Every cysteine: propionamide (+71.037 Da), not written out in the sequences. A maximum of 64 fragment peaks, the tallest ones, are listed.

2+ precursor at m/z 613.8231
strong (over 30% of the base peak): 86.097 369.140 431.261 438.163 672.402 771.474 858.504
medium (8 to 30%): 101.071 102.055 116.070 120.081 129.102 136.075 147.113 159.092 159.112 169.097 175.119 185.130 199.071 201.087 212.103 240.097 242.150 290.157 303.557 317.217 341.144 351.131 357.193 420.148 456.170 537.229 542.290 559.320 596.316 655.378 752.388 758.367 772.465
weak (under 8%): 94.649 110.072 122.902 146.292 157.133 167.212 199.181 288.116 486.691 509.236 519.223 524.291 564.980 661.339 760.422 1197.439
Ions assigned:
* 147.113 = y1
* 317.217 = y3
* 431.261 = y4
* 559.320 = y5
* 672.402 = y6
* 771.474 = y7
* 858.504 = y8
* 240.097 = b3
* 369.140 = b4
* 456.170 = b5
* 129.102 = y1-H2O
* 542.290 = y5-NH3
* 655.378 = y6-NH3
* 351.131 = b4-H2O
* 438.163 = b5-H2O
* 537.229 = b6-H2O
* 212.103 = a3
* 341.144 = a4
* 201.087 = AE internal
* 242.150 = LQ internal
* 288.116 = AES internal
* 86.097 = Imm-L/I
* 101.071 = Imm-Q
* 102.055 = Imm-E
Best hit: (pyro)-QGAESVLQNGLK [0.99]
Modifications: cyclisation to pyroglutamate on the N-terminus
Calculated mass: 1225.6303 Da
Precursor mass error: +1.1 ppm
Share of listed intensity explained: 68%
Cleavages seen: 8 of 11
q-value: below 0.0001
Protein's organism: Bos taurus

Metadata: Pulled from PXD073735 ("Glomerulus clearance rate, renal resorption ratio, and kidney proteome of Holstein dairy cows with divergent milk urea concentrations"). Biological source: Bos taurus. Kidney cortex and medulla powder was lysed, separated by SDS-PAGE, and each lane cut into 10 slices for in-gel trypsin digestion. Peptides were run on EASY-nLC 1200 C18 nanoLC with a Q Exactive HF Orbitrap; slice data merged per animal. Sample conditions: strain: German Holstein; material: kidney cortex and medulla; medium: total mixed ration, 15% crude protein. Digestion enzyme: trypsin. Measured on Q Exactive HF.